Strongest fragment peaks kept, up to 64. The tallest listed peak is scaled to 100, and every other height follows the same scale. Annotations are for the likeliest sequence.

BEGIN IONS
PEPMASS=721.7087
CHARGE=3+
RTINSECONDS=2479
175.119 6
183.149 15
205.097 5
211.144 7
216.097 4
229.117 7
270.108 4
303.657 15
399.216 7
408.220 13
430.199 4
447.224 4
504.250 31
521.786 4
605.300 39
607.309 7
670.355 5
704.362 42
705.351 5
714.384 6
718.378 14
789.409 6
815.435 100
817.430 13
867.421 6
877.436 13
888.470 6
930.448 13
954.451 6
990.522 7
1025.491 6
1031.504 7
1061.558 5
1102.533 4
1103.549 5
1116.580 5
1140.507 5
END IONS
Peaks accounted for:
175.12 → y1
183.15 → int. PL-CO
211.14 → int. PL
216.10 → b2
399.22 → y8-H2O²⁺
408.22 → y8²⁺
430.20 → y4-NH3
447.22 → y4
504.25 → y5
605.30 → y6
714.38 → b6
718.38 → y7
815.44 → y8
877.44 → b7
930.45 → y9
990.52 → b8
1031.50 → y10
1061.56 → b9
1102.53 → y11
Peptide: TNQKLEYLAATDPLTGASNR (firm)
PTMs: none | Monoisotopic mass: 2162.0968 Da | Mass error: +3.5 ppm | Matched intensity: 66% | Neutral mass: 2162.104 Da
Probably co-isolated: FGVDASYPPFESK, 2+, precursor 722.34. Ions: b2 205.10, y5 607.31, y6 704.36, y7 867.42, y8 954.45, y9 1025.49

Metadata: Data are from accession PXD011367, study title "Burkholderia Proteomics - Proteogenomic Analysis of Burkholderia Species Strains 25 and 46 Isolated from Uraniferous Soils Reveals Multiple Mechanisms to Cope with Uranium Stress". The specimen is from Burkholderia sp. H5.7(2011). Experimental condition: strain: SRS-46; genome: SAMN08567954; material: cells; treatment: uranyl nitrate; dose: 1000 µM uranium; time: 1 day; medium: 4 M medium with 0.04% yeast extract. Protease: trypsin. Spectra from Q Exactive.